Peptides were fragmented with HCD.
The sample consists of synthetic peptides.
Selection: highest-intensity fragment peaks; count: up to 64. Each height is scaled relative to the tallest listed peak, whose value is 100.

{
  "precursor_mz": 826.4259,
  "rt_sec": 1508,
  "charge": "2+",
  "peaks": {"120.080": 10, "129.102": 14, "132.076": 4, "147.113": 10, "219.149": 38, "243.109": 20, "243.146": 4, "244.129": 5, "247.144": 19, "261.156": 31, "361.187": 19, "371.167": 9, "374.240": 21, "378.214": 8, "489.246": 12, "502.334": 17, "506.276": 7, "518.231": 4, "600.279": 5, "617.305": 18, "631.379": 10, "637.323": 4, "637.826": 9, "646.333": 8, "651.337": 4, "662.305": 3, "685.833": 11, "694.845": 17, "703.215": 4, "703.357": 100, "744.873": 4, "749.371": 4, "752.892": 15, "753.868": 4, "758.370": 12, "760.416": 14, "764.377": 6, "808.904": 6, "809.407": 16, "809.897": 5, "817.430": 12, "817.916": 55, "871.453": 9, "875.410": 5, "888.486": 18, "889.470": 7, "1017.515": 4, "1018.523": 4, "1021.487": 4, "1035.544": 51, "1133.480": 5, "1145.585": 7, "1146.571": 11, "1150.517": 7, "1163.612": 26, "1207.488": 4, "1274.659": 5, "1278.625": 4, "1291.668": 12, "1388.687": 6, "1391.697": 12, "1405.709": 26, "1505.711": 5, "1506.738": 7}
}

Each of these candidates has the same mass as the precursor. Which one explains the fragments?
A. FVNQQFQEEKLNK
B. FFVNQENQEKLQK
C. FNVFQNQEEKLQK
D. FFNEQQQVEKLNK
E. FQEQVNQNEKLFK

A fits best.

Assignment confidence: confident
Fragment annotation: 120.08 = F immonium, 129.10 = y(1)-H2O, 147.11 = y(1), 219.15 = a(2), 243.11 = int NQ, 243.15 = y(2)-H2O, 244.13 = y(2)-NH3, 247.14 = b(2), 261.16 = y(2), 361.19 = b(3), 371.17 = int NQQ, 374.24 = y(3), 489.25 = b(4), 502.33 = y(4), 600.28 = b(5)-NH3, 617.31 = b(5), 631.38 = y(5), 637.32 = y(10)-H2O++, 637.83 = y(10)-NH3++, 646.33 = y(10)++, 694.85 = y(11)-NH3++, 703.36 = y(11)++, 752.89 = y(12)++, 760.42 = y(6), 764.38 = b(6), 817.43 = p-H2O++, 817.92 = p-NH3++, 871.45 = y(7)-NH3, 875.41 = b(7)-NH3, 888.49 = y(7), 1018.52 = y(8)-NH3, 1021.49 = b(8), 1035.54 = y(8), 1133.48 = b(9)-NH3, 1145.59 = y(9)-H2O, 1146.57 = y(9)-NH3, 1150.52 = b(9), 1163.61 = y(9), 1278.63 = b(10), 1291.67 = y(10), 1388.69 = y(11)-NH3, 1391.70 = b(11), 1405.71 = y(11)